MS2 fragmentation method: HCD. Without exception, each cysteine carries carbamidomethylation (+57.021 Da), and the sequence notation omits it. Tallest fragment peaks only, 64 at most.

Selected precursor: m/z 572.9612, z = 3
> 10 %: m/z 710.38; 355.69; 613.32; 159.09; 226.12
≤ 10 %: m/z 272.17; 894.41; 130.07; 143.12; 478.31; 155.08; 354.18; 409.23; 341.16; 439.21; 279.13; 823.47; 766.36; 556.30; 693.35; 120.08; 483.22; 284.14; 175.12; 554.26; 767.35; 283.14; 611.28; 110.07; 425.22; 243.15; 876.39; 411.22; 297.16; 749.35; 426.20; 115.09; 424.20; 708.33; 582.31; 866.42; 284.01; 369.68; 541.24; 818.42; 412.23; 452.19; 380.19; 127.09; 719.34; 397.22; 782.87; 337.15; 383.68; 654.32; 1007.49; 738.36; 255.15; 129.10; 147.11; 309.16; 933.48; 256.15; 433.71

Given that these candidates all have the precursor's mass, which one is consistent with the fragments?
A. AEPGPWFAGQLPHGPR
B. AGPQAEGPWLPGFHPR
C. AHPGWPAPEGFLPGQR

B. Matches (b and y ions) = 3 for A, 17 for B and 1 for C.

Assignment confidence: very high
Labelled peaks: 175.12: y1 +R, 272.17: y2 +P, 409.23: y3 +H, 556.30: y4 +F, 613.32: y5 +G, 710.38: y6 +P, 355.69: y6++, 412.23: y7++ +L, 582.31: y10++ +GPW, 226.12: b3 +AGP, 354.18: b4 +Q, 425.22: b5 +A, 554.26: b6 +E, 611.28: b7 +G, 708.33: b8 +P, 894.41: b9 +W, 1007.49: b10 +L, 255.15: y2-NH3, 693.35: y6-NH3, 337.15: b4-NH3, 397.22: a5, 866.42: a9, 127.09: int GP-CO, 155.08: int GP, 256.15: int PW-CO, 283.14: int GPQ, 284.14: int PW, 297.16: int PQA, 341.16: int GPW, 426.20: int PQAE, 439.21: int PGFH, 483.22: int PQAEG, 110.07: imm H, 120.08: imm F, 159.09: imm W